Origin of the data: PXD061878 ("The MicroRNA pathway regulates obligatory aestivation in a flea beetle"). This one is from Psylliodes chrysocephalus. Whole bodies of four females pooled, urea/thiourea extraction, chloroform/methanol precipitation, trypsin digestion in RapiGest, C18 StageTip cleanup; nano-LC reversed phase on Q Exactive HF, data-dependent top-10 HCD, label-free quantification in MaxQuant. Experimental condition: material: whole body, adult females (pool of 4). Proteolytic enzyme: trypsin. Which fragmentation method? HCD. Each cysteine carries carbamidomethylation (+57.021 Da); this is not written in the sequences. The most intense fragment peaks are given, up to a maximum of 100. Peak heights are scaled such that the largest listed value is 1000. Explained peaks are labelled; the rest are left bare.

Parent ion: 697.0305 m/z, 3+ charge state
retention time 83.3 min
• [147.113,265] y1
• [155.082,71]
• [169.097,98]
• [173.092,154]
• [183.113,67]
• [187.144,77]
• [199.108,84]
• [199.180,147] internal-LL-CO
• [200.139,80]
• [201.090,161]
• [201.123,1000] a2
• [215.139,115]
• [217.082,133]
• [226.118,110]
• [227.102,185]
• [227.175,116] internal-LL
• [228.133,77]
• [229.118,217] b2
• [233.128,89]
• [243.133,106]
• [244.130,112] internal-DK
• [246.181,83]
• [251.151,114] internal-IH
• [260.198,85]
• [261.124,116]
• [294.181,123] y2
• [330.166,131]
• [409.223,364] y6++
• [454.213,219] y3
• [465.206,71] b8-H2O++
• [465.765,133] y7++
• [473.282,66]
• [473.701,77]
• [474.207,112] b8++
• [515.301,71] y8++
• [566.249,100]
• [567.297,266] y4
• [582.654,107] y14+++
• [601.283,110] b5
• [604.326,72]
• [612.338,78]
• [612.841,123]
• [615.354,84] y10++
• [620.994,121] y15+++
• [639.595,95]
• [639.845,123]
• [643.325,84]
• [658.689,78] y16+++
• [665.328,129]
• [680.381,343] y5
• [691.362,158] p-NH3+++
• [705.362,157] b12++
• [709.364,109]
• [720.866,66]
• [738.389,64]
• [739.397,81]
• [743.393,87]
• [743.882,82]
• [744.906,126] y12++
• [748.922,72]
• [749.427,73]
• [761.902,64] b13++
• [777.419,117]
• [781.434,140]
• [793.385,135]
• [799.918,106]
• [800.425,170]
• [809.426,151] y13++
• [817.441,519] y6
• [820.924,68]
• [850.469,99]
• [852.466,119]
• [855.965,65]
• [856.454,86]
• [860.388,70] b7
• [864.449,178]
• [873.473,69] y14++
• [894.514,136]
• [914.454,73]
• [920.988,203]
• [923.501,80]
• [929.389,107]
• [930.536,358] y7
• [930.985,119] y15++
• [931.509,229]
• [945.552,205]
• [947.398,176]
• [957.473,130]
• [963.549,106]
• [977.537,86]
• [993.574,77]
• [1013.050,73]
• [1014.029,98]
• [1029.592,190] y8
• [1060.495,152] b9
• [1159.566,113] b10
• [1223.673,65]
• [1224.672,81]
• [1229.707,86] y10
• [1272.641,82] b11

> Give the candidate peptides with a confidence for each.
1. DLDKEMQSLVIHLLCFK - 0.99